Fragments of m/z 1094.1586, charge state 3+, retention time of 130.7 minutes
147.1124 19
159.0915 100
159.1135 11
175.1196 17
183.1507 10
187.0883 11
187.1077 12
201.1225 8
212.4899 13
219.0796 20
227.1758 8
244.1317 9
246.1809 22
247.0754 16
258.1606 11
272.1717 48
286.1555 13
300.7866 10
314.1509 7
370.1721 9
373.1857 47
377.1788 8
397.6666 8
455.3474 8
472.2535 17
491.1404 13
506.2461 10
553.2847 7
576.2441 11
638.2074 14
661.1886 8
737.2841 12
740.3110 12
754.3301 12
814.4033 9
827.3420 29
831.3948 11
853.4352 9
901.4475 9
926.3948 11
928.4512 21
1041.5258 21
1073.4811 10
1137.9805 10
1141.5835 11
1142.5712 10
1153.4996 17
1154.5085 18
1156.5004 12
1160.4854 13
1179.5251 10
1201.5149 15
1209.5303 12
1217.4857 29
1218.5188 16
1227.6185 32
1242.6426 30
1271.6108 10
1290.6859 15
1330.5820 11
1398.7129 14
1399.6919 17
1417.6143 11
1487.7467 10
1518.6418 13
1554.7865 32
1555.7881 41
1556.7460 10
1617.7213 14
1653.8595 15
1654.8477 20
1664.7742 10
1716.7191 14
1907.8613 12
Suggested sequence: DMEDFVQSSGEHGVVVFSLGSM[Oxidation]VSSM[Oxidation]TEEK
Certainty: 0.90
Chemical formula: C137H214N34O53S3
Calculated monoisotopic mass: 3279.4258 Da
Mass error: +8.6 ppm
Backbone bonds with an ion: 14 of 29
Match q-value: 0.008
Precursor neutral mass: 3279.454 Da
Fragment assignments: 147.1124 [y(1)]; 219.0796 [a(2)]; 247.0754 [b(2)]; 491.1404 [b(4)]; 506.2461 [y(4)]; 638.2074 [b(5)]; 737.2841 [b(6)]; 740.3110 [y(6)]; 827.3420 [y(7)]; 1153.4996 [y(11)-CH4SO]; 1154.5085 [y(11)-CH4SO isotope]; 1160.4854 [y(10)]; 1217.4857 [y(11)]; 1330.5820 [y(12)]; 1417.6143 [y(13)]; 1518.6418 [b(14)]; 1716.7191 [b(16)]

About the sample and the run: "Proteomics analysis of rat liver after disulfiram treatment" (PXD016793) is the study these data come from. Derived from Rattus norvegicus. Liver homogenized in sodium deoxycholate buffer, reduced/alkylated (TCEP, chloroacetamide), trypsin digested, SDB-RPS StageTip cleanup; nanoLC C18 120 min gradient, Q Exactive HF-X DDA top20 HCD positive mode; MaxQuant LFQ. The sample: strain: Sprague-Dawley; material: liver; treatment: disulfiram; dose: 100 mg/kg body weight; medium: standard diet; time: 12 weeks. Digested with trypsin. Precursor fragmentation: HCD.